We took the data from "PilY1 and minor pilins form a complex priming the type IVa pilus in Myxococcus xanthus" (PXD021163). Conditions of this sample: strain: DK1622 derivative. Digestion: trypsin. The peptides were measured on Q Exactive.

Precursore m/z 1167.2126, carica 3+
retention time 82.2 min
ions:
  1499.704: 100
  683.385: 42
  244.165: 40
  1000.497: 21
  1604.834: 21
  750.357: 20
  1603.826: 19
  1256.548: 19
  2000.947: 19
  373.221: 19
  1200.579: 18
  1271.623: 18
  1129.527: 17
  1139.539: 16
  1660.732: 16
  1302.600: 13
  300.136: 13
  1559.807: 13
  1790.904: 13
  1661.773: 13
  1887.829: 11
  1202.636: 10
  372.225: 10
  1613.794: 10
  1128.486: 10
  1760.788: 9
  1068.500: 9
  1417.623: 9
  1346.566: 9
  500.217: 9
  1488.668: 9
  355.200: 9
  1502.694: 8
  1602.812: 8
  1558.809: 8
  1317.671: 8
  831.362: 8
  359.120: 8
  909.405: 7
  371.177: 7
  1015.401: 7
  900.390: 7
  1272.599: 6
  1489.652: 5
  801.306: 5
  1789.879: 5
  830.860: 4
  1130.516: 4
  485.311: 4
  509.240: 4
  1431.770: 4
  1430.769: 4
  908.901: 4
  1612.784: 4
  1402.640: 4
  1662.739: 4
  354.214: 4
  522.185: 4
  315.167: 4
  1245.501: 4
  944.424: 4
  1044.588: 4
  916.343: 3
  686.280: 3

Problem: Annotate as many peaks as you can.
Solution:
- 244.165: y2
- 300.136: int PMA
- 315.167: b3
- 354.214: y3-H2O
- 355.200: y3-NH3
- 359.120: int DAGD
- 371.177: int PMAA
- 372.225: y3
- 485.311: y4
- 500.217: int PMAAE
- 750.357: y14^2
- 830.860: b16^2
- 831.362: b16^2+i
- 900.390: b18-NH3^2
- 908.901: b18^2
- 909.405: b18^2+i
- 944.424: b19^2
- 1000.497: y9
- 1068.500: b10
- 1129.527: y10
- 1139.539: b11
- 1200.579: y11
- 1271.623: y12
- 1302.600: b12
- 1402.640: y13
- 1417.623: b13
- 1488.668: b14
- 1499.704: y14
- 1612.784: y15
- 1660.732: b16
- 1887.829: b19
- 2000.947: b20

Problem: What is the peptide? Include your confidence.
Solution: SNITDLSEHAAYDAGDVGALPMAAEGEDDVLQPK - 0.99